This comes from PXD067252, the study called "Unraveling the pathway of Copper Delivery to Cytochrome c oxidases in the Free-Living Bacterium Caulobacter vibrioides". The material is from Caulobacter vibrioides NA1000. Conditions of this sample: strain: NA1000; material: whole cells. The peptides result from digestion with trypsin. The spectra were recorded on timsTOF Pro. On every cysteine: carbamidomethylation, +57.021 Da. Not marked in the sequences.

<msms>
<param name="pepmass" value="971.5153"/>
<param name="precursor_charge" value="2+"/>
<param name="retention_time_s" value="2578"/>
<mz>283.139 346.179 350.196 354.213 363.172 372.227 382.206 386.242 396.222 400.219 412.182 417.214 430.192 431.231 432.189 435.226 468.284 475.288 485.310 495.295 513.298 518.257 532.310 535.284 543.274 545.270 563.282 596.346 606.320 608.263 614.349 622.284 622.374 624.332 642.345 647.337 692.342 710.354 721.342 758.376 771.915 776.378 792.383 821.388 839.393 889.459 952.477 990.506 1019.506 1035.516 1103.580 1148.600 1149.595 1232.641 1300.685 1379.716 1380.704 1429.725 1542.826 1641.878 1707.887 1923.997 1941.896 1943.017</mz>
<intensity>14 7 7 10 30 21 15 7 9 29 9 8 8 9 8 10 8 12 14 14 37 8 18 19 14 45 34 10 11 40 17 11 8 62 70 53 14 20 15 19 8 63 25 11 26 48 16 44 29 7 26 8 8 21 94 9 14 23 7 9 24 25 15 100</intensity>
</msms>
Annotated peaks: 1300.685 is y13, 642.345 is b7, 624.332 is b7-H2O, 608.263 is y6, 513.298 is b6, 400.219 is b5, 1019.506 is y10, 792.383 is y8, 1429.725 is y14, 372.227 is a5, 614.349 is a7, 721.342 is y7, 382.206 is b5-H2O, 485.310 is a6, 495.295 is b6-H2O, 283.139 is b4-H2O, 1641.878 is y16, 771.915 is y15++
Possible peptides:
1) GGSVVLEPLAQVALGSDSSR [fairly confident]
Chemical formula: C82H140N24O30
Monoisotopic mass: 1941.0167 Da
Share of listed intensity explained: 37%
Protein: LPS-assembly protein LptD (lptD, A0A0H3CA88)
Organism: Caulobacter vibrioides
Order taken from the database: G1-V4, P8-A10, Q11-V12, G15-R20
Probably mixed in: YAQSLFELTIENGSLQK, charge 2, m/z 971.00; its peaks: 475.288 is y4, 532.310 is y5, 563.282 is b5, 710.354 is b6, 839.393 is b7, 952.477 is b8